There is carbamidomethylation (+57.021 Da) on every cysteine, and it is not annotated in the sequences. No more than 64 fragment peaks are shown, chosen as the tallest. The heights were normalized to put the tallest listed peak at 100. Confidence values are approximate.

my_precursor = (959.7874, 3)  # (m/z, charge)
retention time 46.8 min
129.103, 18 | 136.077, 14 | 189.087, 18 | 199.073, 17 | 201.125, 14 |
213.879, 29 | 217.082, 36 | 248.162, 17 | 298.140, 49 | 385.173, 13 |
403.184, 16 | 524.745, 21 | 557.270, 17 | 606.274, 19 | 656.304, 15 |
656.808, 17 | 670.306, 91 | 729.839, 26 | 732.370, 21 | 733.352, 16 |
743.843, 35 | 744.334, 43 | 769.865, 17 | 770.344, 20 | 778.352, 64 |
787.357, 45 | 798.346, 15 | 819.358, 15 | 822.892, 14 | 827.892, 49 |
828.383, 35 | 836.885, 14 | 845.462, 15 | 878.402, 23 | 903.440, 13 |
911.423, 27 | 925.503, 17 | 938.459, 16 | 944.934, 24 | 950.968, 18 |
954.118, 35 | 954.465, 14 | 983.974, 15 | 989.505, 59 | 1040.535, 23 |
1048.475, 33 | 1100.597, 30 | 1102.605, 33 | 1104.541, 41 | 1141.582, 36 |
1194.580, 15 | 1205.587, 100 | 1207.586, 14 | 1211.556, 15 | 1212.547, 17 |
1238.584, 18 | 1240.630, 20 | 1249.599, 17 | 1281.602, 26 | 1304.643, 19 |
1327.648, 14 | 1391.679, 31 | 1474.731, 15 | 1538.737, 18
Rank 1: DTVSSGNHIHYQFSVTDGSLTM[Oxidation]HVTK 99%
Chemical formula: C123H189N35O43S | Error: +0.2 ppm | Bonds covered: 17 of 25 | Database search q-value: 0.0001 | Species: Danio rerio | Observed mass: 2876.340 Da
Annotation:
1205.587 y11
670.306 b12++
778.352 b14-H2O++
989.505 y9
298.140 b3-H2O
827.892 b15-H2O++
787.357 b14++
1104.541 y10
1141.582 y11-CH4SO
217.082 b2
743.843 b13++
828.383 b15-NH3++
954.118 precursor-NH3+++
1048.475 b10
1391.679 y13
911.423 b9
1281.602 y23++
944.934 b17++
1040.535 y10-CH4SO
878.402 b16-H2O++
524.745 b10++
732.370 y6
770.344 a8
606.274 b11++
1304.643 y12
129.103 y1-H2O
189.087 a2
1538.737 y14
199.073 b2-H2O
769.865 y14++
248.162 y2
938.459 precursor-CH4SO+++
403.184 b4
845.462 y7
798.346 b8
1194.580 y21++
983.974 y17++
1211.556 b11
836.885 b15++
201.125 int. TV
136.077 imm. Y
385.173 b4-H2O

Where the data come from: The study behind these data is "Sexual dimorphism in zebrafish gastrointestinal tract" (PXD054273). Sample organism: Danio rerio. Label-free proteomics of the zebrafish gastrointestinal tract to identify proteins underlying sexual dimorphism in digestion, absorption and drug metabolism. Sample conditions: material: gastrointestinal tract. Enzyme used for proteolysis: trypsin. The measurements used Q Exactive HF as the mass spectrometer and HCD for fragmentation.